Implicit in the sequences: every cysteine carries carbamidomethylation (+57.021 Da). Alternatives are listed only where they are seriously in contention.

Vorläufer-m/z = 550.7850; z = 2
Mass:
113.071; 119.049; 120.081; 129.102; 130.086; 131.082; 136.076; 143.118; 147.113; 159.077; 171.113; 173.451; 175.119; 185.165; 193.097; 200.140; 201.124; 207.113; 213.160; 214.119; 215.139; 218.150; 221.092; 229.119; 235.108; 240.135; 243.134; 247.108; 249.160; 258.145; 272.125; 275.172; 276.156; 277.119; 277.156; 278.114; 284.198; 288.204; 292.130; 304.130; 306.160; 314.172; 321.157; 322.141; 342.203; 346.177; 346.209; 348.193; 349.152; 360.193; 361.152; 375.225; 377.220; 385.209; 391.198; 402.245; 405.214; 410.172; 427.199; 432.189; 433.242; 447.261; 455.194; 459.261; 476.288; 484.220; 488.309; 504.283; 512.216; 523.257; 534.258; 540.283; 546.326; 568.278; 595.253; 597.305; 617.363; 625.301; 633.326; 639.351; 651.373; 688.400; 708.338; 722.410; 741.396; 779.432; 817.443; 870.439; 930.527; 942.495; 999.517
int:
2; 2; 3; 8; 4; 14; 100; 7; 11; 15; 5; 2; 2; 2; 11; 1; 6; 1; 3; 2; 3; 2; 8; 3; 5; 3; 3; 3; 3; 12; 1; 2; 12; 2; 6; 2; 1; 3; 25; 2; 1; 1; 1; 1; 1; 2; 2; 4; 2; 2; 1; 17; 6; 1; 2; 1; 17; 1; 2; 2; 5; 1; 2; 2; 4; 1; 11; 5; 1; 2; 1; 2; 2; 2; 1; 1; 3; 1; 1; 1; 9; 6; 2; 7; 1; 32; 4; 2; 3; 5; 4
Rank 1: TGYGAYLVEK
Conf.: high, 99%
Monoisotopic mass: 1099.5550 Da
Mass error: +0.4 ppm
Protein match: Alanine--tRNA ligase (alaS, Q8RFJ8)
Organism: Fusobacterium nucleatum
Peak identities: y1+ at 147.113 | y2+ at 276.156 | y3+ at 375.225 | y4+ at 488.309 | y5+ at 651.373 | y6+ at 722.410 | y7+ at 779.432 | y8+ at 942.495 | y9+ at 999.517 | b2+ at 159.077 | b3+ at 322.141 | y1-H2O+ at 129.102 | y1-NH3+ at 130.086 | y2-H2O+ at 258.145 | b3-H2O+ at 304.130 | b4-H2O+ at 361.152 | b5-H2O+ at 432.189 | b6-H2O+ at 595.253 | b7-H2O+ at 708.338 | a2+ at 131.082 | int. LV-CO at 185.165 | int. GY-CO at 193.097 | int. VE-CO at 201.124 | int. AY-CO at 207.113 | int. LV at 213.160 | int. GY at 221.092 | int. VE at 229.119 | int. AY at 235.108 | int. YL-CO at 249.160 | int. YL at 277.156 | int. GYG at 278.114 | int. YGA at 292.130 | int. LVE at 342.203 | int. AYL at 348.193 | int. GYGA at 349.152 | int. GAYL at 405.214 | int. AYLV at 447.261 | int. YGAY at 455.194 | imm. Y at 136.076

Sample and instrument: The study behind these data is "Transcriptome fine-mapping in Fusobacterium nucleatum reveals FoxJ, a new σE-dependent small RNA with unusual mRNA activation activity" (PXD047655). The sample was taken from Fusobacterium nucleatum subsp. nucleatum ATCC 23726. Conditions of this sample: strain: ATCC 23726; material: cells; genome: NZ_CP028109.1. The digesting enzyme was trypsin. Fragmentation was carried out by HCD, with Orbitrap Fusion as the instrument.